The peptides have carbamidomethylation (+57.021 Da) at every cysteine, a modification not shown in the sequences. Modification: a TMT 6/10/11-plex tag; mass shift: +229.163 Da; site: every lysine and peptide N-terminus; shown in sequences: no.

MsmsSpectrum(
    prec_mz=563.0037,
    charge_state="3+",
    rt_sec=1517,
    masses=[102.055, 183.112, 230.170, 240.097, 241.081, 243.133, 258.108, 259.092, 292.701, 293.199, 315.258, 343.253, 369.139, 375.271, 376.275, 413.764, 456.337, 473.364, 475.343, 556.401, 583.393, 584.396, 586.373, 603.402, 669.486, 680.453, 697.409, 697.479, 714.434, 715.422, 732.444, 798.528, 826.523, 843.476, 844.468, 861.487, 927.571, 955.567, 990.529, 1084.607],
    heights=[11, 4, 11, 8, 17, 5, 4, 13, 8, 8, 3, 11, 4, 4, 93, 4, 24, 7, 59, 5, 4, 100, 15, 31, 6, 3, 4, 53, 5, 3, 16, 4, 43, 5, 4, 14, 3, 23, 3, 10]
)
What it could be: {"ILQIEEEQVK": 0.99}
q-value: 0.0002
Measured neutral mass: 1685.989 Da
Order not shown by the fragments: none
Matched peaks: 376.28 (y1), 475.34 (y2), 603.40 (y3), 732.44 (y4), 861.49 (y5), 990.53 (y6), 343.25 (b1), 456.34 (b2), 584.40 (b3), 697.48 (b4), 826.52 (b5), 955.57 (b6), 1084.61 (b7), 586.37 (y3-NH3), 714.43 (y4-H2O), 715.42 (y4-NH3), 843.48 (y5-H2O), 844.47 (y5-NH3), 680.45 (b4-NH3), 315.26 (a1), 556.40 (a3), 669.49 (a4), 798.53 (a5), 927.57 (a6), 240.10 (internal EQ-H2O), 241.08 (internal EE-H2O), 243.13 (internal IE), 258.11 (internal EQ), 259.09 (internal EE), 102.06 (immonium E), 230.17 (intact tag)

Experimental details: The sample originates from Thermochaetoides thermophila. Experimental condition: strain: CGMCC 3.17990; material: mycelium; medium: CCM medium; time: 3 days growth; temperature: 30, 50 and 55 °C mixed in one TMT set; fraction: 10. Peptides were produced with trypsin as the protease. Spectra were recorded on Q Exactive Plus using HCD fragmentation.